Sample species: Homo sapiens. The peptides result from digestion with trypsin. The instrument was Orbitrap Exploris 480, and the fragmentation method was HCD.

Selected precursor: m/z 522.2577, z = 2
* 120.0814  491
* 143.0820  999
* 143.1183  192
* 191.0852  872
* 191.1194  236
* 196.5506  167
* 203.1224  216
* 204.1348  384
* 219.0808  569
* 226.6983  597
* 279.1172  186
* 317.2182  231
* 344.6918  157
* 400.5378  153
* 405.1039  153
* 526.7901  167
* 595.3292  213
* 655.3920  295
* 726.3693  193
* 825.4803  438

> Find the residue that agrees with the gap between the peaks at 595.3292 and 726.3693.
The residue matching the gap of 131.0401 is methionine (M), residue mass 131.0405.

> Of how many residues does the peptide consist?
The peptide has 9 residues.

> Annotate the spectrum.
{"204.1348": "y2 +GK", "317.2182": "y3 +L", "595.3292": "y5 +FM", "726.3693": "y6 +M", "219.0808": "b2 +SM", "191.0852": "a2", "279.1172": "internal-MF", "120.0814": "F immonium"}

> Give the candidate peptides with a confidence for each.
SMVMFMLGK - 0.99